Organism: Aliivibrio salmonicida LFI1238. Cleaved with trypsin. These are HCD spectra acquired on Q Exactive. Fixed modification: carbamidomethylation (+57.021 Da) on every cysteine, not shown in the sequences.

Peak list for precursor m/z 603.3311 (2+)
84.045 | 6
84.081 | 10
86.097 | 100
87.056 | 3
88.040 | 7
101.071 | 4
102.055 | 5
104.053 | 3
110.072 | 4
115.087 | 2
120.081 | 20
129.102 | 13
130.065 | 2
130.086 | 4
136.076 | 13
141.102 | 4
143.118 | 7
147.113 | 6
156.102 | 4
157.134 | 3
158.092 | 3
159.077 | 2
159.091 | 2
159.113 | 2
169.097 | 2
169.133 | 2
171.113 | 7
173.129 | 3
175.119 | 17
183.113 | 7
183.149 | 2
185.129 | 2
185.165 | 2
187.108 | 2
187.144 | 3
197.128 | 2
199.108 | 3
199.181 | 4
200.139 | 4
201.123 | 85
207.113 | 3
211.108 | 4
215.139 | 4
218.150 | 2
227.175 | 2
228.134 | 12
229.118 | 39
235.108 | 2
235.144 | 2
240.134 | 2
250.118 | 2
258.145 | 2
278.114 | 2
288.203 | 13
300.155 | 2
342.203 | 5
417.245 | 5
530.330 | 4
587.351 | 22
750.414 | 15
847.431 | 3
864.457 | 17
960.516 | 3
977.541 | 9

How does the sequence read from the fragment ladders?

The uncharged mass of the precursor at m/z 603.3311 (2+) is 1204.648 Da.

y series, read from the C-terminus, starting from water plus a proton (19.018):
y1 175.119: +156.101 = R
y2 288.203: +113.084 = L/I
y3 417.245: +129.042 = E
y4 530.330: +113.085 = L/I
y5 587.351: +57.021 = G
y6 750.414: +163.063 = Y
y7 864.457: +114.043 = N
y8 977.541: +113.084 = L/I
How far from the last y ion to MH+? 228.11 = a gap that fits D + L/I, or E + V (order open)

For the b series, read from the N-terminus and start from a proton (1.007):
b2 229.118: +228.111 = a gap that fits D + L/I, or E + V, or M + P (order open)
b3 342.203: +113.085 = L/I

Combined: (228.111 Da)LNYGLELR. These steps give only the mass of each gap. Mass does not tell L from I, so L stands for either.

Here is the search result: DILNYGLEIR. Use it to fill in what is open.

DI weighs 228.111, for the gap of 228.111.
Peptide mass: 1204.645 Da (calculated).

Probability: 99%
Labelled peaks: 175.119 y1; 288.203 y2; 417.245 y3; 530.330 y4; 587.351 y5; 750.414 y6; 864.457 y7; 977.541 y8; 229.118 b2; 342.203 b3; 158.092 y1-NH3; 847.431 y7-NH3; 960.516 y8-NH3; 211.108 b2-H2O; 88.040 a1; 201.123 a2; 143.118 internal GL-CO; 171.113 internal GL; 199.181 internal IL-CO; 200.139 internal LN-CO; 227.175 internal IL; 228.134 internal LN; 250.118 internal NY-CO; 278.114 internal NY; 300.155 internal GLE; 84.045 Imm-E-H2O; 86.097 Imm-L/I; 87.056 Imm-N; 102.055 Imm-E; 136.076 Imm-Y